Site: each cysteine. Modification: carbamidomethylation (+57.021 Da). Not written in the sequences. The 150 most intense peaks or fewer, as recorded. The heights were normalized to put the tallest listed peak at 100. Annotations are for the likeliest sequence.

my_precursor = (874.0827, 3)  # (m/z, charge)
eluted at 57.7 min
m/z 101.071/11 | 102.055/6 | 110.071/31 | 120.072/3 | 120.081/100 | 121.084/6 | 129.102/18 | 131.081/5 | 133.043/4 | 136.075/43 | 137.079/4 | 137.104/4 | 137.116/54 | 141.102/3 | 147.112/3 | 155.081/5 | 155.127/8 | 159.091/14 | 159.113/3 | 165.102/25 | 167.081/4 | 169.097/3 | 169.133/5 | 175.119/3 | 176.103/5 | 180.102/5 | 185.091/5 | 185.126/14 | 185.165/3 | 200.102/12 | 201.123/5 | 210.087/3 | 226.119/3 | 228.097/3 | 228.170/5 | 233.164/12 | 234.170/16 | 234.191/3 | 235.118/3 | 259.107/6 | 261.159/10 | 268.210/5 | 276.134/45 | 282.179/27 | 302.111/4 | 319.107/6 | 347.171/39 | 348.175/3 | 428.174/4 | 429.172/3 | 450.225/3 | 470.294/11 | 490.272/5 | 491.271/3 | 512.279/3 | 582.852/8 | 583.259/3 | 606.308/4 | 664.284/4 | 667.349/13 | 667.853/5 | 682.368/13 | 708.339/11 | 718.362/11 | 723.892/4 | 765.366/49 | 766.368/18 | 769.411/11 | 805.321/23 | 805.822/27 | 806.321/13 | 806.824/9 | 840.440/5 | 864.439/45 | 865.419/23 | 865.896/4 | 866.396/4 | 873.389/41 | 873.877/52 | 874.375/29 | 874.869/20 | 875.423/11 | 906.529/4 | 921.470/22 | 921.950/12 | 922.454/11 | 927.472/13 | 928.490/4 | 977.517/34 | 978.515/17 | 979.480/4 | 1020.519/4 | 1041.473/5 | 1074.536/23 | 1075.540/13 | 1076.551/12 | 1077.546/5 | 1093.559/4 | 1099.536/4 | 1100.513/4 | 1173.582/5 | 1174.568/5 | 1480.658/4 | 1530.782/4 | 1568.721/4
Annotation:
F immonium: 120.081
y7: 765.366
b2: 276.134
y8: 864.439
b3: 347.171
y9: 977.517
H immonium: 110.071
y2: 282.179
y16^2: 921.470
y7 isotope: 766.368
y9 isotope: 978.515
int. PK(+8): 234.170
y1: 185.126
W immonium: 159.091
int. QA: 200.102
Q immonium: 101.071
y6: 708.339
E immonium: 102.055
F immonium isotope: 121.084
b2-NH3: 259.107
y4: 490.272
C(cam) immonium: 133.043
y13: 1480.658
int. WD: 302.111
b5: 664.284
int. PK(+8)QE: 491.271
b3 isotope: 348.175
int. HP: 235.118
Match: FQAMWDPK(+8)QEDCVIVGSMAHPR(+10), 0.99
Modified residues: a heavy SILAC label on K8 and a heavy SILAC label on R22
Theoretical neutral mass: 2619.2151 Da
Precursor error: +4.2 ppm
Share of listed intensity explained: 42%
Backbone bonds with an ion: 12 of 21
Precursor neutral mass: 2619.226 Da
Order not fixed by the main ion series: F1-Q2, M4-W5, P7-Q9, E10-V13, S17-M18, A19-H20

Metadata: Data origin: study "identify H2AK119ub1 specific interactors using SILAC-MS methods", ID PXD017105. In terms of species, the sample is from Homo sapiens. Sample details: strain: HEK293T; material: nuclear extract pull-down; extract: mononucleosome pull-down, in-gel digest; bait: H2AK119ub1 mononucleosome and unmodified H2A mononucleosome mixed. Digestion enzyme: trypsin. Fragmentation was carried out by HCD, with Q Exactive as the instrument.